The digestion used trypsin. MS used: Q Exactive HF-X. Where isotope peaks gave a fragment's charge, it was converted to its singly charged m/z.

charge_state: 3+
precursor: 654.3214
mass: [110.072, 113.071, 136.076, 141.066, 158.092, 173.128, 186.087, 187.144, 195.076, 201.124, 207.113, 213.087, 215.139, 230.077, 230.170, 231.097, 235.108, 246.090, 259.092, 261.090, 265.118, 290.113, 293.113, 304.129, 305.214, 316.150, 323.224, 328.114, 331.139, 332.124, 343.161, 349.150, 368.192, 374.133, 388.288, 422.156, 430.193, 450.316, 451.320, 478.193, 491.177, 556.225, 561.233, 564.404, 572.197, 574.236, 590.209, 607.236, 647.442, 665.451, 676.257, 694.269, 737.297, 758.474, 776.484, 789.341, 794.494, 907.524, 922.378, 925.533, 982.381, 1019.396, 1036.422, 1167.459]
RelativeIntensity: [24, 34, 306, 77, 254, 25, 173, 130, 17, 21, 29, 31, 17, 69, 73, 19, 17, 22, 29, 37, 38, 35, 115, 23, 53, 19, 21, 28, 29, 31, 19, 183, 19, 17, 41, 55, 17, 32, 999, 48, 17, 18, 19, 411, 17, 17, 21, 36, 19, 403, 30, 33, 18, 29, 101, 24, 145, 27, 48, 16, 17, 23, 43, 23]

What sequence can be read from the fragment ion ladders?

The precursor ion (m/z 654.3214, charge 3+) has a neutral mass of 1959.942 Da.

y ions, from the C-terminus, starting at water plus a proton (19.018):
y1 451.320: +432.302 = K(+304.21)
y2 564.404: +113.084 = L/I
y3 665.451: +101.047 = T
y4 794.494: +129.043 = E
y5 925.533: +131.039 = M
The gap from the last y ion to the whole peptide (MH+) is 1035.42, which corresponds to residues left unassigned

b ladder as read from the N-terminus, with a proton (1.007) as the base:
b2 186.087: +185.080 = a gap that could be A + N, or G + Q
b3 349.150: +163.063 = Y
b4 478.193: +129.043 = E
b5 607.236: +129.043 = E
b6 694.269: +87.033 = S
b8 922.378: +228.109 = a gap that could be D + L/I, or E + V, or M + P
b9 1036.422: +114.044 = N
b10 1167.459: +131.037 = M

Combined: [185.080 Da]YEES[228.109 Da]NMETLK(+304.21). These steps give only the mass of each gap. Read L as L or I.

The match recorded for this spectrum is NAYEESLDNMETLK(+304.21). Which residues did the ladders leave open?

NA accounts for the 185.080 gap (calc. 185.080).
LD accounts for the 228.109 gap (calc. 228.111).
Peptide mass: 1959.942 Da (calculated).

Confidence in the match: 0.99
Identified fragments: [(451.32, "y1"), (564.40, "y2"), (665.45, "y3"), (794.49, "y4"), (925.53, "y5"), (186.09, "b2"), (349.15, "b3"), (478.19, "b4"), (607.24, "b5"), (694.27, "b6"), (922.38, "b8"), (1036.42, "b9"), (1167.46, "b10"), (647.44, "y3-H2O"), (776.48, "y4-H2O"), (907.52, "y5-H2O"), (331.14, "b3-H2O"), (332.12, "b3-NH3"), (590.21, "b5-NH3"), (676.26, "b6-H2O"), (789.34, "b7-H2O"), (1019.40, "b9-NH3"), (158.09, "a2"), (173.13, "internal-SL-CO"), (187.14, "internal-TL-CO"), (201.12, "internal-SL"), (207.11, "internal-AY-CO"), (213.09, "internal-ET-H2O"), (215.14, "internal-TL"), (230.08, "internal-DN"), (231.10, "internal-ET"), (235.11, "internal-AY"), (246.09, "internal-NM"), (259.09, "internal-EE"), (261.09, "internal-ME"), (265.12, "internal-YE-CO"), (293.11, "internal-YE"), (316.15, "internal-SLD"), (343.16, "internal-LDN"), (422.16, "internal-YEE"), (430.19, "internal-SLDN"), (136.08, "Imm-Y"), (305.21, "intact tag")]